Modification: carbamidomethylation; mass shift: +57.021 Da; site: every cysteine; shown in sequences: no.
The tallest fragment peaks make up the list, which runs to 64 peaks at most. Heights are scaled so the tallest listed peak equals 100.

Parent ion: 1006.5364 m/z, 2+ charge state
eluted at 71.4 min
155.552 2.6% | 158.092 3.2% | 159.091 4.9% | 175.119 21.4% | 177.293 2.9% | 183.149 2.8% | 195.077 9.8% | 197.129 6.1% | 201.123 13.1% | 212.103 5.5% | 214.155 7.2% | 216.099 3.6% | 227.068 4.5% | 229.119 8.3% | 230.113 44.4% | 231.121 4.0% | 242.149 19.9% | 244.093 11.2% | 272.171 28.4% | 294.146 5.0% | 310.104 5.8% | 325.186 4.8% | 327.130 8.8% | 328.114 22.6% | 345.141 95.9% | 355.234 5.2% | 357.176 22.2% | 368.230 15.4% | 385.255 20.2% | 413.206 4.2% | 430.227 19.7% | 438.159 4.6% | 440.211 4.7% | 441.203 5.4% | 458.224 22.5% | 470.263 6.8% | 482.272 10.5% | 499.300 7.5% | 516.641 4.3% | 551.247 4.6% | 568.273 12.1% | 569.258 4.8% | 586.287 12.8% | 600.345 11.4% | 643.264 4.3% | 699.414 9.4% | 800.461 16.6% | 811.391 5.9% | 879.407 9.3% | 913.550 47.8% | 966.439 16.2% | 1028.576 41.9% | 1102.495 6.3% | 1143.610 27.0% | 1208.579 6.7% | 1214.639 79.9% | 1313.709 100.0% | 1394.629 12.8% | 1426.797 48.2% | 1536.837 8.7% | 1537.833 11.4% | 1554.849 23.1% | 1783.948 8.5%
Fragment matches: 158.092: y1-NH3 | 175.119: y1 | 201.123: internal-TV | 212.103: b2-H2O | 214.155: internal-IQ-CO | 216.099: internal-TN | 229.119: internal-DI | 230.113: b2 | 242.149: internal-IQ | 244.093: internal-QD | 325.186: internal-NPL | 327.130: b3-H2O | 328.114: b3-NH3 | 345.141: b3 | 355.234: internal-IQI | 357.176: internal-QDI | 368.230: y3-NH3 | 385.255: y3 | 430.227: a4 | 440.211: b4-H2O | 441.203: b4-NH3 | 458.224: b4 | 470.263: internal-DIQI | 482.272: y4-NH3 | 499.300: y4 | 568.273: b5-H2O | 569.258: b5-NH3 | 586.287: b5 | 600.345: y5 | 699.414: y6 | 800.461: y7 | 913.550: y8 | 1028.576: y9 | 1143.610: y10 | 1214.639: y11 | 1313.709: y12 | 1426.797: y13 | 1536.837: y14-H2O | 1537.833: y14-NH3 | 1554.849: y14
Call: TQDIQIVADDLTVTNPLR
Conf.: firm, 99%
Competing matches: none
PTMs: none
Elemental formula: C86H146N24O31
Theoretical neutral mass: 2011.0586 Da
Source protein: Enolase (MMYC01_204193, A0A175W3F4)
Taxon: Madurella mycetomatis
Precursor neutral mass: 2011.058 Da
Order not shown by the fragments: T1-Q2, P16-L17

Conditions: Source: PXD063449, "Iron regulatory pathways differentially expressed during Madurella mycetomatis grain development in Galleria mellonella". The sample derives from Madurella mycetomatis. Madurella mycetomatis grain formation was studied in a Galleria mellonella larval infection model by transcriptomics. The proteins had been digested by trypsin. Spectra were recorded on Q Exactive using HCD fragmentation.